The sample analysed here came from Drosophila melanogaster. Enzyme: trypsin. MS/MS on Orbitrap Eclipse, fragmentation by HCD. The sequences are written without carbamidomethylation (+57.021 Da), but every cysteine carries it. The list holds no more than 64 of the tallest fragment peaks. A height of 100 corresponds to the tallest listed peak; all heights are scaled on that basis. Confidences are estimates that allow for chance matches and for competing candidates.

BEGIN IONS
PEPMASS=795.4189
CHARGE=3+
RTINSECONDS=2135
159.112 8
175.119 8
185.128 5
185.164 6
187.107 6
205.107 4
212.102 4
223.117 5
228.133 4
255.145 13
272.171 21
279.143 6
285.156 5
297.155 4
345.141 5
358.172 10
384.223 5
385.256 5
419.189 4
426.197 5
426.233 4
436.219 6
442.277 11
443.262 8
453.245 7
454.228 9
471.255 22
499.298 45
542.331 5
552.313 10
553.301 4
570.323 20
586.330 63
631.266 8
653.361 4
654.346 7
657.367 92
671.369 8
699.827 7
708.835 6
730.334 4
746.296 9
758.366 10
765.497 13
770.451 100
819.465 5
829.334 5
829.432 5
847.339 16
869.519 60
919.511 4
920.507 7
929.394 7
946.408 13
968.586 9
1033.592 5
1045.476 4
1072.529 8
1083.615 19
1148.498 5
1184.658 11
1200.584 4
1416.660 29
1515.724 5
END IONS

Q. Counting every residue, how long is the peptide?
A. Residue count: 24.

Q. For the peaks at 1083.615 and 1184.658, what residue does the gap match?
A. Subtraction gives 101.043, which matches the residue mass of threonine (T) (101.048).

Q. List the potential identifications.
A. SVGNIVTGTDQQTDVVIASGGLPR
Confidence: secure, 99%

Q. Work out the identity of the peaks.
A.
  770.45 y8+
  657.37 y7+
  586.33 y6+
  869.52 y9+
  499.30 y5+
  1416.66 b14+
  471.26 b5+
  272.17 y2+
  570.32 b6+
  1083.62 y11+
  255.15 y2-NH3+
  442.28 y4+
  1184.66 y12+
  552.31 b6-H2O+
  358.17 b4+
  968.59 y10+
  454.23 b5-NH3+
  443.26 a5+
  671.37 b7+
  1072.53 b11+
  175.12 y1+
  159.11 a2+
  453.25 b5-H2O+
  654.35 b7-NH3+
  187.11 b2+
  285.16 y6-NH3++
  542.33 a6+
  385.26 y3+
  1515.72 b15+
  829.43 b9+
  345.14 internal TDQ
  185.13 internal IA
  384.22 internal VGNI
  1200.58 b12+
  228.13 internal NI
  553.30 b6-NH3+
  653.36 b7-H2O+

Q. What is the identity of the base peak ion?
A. At m/z 770.451: y8+, corresponding to the last 8 residues (IASGGLPR), charge 1+.

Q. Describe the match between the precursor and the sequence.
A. The theoretical m/z is 795.4187, which gives an error of +0.2 ppm.

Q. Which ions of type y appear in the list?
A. y1, y2, y3, y4, y5, y6, y7, y8, y9, y10, y11 and y12.

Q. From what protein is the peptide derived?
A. Importin subunit alpha (Pen, P52295), residues 305 to 328.